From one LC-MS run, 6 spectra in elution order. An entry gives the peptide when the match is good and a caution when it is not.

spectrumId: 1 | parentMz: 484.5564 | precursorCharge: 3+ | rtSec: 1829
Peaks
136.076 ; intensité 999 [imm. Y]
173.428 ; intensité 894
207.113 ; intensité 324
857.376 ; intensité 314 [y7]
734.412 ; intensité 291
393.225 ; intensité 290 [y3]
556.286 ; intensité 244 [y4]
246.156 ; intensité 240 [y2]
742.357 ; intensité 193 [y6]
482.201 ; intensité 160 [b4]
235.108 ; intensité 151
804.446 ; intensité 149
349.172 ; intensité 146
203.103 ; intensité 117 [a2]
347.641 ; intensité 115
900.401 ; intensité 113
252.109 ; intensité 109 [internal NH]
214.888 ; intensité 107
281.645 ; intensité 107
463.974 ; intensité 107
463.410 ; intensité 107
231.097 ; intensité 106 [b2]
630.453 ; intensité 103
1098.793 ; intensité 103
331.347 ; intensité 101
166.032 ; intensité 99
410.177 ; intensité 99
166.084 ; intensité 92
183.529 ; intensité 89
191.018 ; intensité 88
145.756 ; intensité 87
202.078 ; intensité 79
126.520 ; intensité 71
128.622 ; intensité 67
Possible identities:
#1 TENHIDGEYFAR (very high)
Elemental formula: C63H90N18O22; Error: -0.2 ppm; Bonds covered: 7 of 11; Protein: AMP deaminase (LOC106566847, A0A1S3LIP2); Species: Salmo salar; Observed mass: 1450.647 Da

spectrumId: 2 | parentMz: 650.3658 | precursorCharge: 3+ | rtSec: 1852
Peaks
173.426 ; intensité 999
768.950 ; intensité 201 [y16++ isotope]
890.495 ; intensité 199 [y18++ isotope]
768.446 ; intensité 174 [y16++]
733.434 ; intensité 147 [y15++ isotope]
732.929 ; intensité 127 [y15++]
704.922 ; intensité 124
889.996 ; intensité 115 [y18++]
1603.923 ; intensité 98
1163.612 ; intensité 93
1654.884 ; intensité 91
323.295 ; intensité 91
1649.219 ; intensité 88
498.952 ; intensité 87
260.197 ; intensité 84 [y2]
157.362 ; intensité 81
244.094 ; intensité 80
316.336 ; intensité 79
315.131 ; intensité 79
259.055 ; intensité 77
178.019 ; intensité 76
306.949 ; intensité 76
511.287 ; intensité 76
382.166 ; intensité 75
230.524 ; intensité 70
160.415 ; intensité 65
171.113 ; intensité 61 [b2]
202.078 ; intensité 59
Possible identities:
#1 AVNEAGPSRPSATAGPIIIK (low)
Observed mass: 1948.076 Da

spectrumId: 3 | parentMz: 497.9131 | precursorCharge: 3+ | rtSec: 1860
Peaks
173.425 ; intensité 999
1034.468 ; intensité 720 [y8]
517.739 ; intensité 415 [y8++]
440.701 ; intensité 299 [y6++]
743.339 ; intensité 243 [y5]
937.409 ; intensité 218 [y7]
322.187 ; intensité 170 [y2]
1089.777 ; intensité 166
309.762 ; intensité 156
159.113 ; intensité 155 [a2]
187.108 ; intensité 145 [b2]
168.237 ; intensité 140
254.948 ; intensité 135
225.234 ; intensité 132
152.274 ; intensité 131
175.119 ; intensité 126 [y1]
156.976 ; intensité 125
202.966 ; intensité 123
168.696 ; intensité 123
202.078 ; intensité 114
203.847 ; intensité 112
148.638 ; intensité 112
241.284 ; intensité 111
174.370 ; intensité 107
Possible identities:
#1 VSGLTPGHEYEFR (very high)
Elemental formula: C67H98N18O21; Error: +1.4 ppm; Bonds covered: 7 of 12; Observed mass: 1490.717 Da

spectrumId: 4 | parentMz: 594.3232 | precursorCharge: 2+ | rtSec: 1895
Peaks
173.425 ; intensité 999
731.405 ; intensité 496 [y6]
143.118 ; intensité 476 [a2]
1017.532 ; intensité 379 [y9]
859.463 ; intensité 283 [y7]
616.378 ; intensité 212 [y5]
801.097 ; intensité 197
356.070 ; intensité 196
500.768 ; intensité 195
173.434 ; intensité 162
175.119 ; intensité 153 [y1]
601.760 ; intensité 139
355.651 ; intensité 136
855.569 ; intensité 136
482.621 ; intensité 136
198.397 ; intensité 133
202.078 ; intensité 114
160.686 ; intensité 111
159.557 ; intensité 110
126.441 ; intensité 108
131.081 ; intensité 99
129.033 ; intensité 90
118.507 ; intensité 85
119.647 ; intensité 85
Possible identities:
#1 GLGTQDNTLIR (very high)
Elemental formula: C49H86N16O18; Error: +1.0 ppm; Bonds covered: 5 of 10; Observed mass: 1186.632 Da

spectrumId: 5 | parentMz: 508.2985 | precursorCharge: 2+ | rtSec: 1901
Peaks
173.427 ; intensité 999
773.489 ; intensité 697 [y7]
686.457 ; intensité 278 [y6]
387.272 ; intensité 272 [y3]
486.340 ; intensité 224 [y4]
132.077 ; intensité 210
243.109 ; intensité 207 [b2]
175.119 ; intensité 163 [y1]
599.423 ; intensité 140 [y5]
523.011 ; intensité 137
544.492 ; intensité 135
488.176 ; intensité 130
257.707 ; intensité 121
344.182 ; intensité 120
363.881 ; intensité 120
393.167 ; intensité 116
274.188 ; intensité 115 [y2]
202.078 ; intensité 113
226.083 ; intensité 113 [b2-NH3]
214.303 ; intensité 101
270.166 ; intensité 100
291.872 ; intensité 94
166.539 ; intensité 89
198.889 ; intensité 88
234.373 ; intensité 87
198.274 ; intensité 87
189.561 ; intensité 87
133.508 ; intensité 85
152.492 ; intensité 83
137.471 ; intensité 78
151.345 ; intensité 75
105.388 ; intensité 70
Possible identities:
#1 NQSSLVLVR (very high)
Elemental formula: C43H78N14O14; Error: +0.2 ppm; Bonds covered: 7 of 8; Protein: LOW QUALITY PROTEIN: myomesin-2 (LOC106587535, A0A1S3PV04); Species: Salmo salar; Observed mass: 1014.582 Da

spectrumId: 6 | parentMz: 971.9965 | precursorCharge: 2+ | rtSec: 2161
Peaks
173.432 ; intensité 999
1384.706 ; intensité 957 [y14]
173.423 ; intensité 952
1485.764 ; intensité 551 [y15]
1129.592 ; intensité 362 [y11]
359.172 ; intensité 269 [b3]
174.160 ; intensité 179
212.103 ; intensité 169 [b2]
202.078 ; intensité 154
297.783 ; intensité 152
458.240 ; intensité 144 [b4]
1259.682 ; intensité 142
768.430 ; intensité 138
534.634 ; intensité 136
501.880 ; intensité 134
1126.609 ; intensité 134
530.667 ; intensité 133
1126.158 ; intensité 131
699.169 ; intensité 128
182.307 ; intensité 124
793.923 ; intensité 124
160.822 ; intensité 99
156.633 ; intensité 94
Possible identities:
#1 NPFVTPSAPSTPEASAITR (high)
Elemental formula: C85H135N23O29; Error: -0.6 ppm; Bonds covered: 5 of 18; Observed mass: 1941.978 Da

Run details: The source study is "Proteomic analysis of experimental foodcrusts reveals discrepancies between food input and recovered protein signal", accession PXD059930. The digestion used trypsin. The instrument in this experiment was Orbitrap Fusion; ions were fragmented by HCD.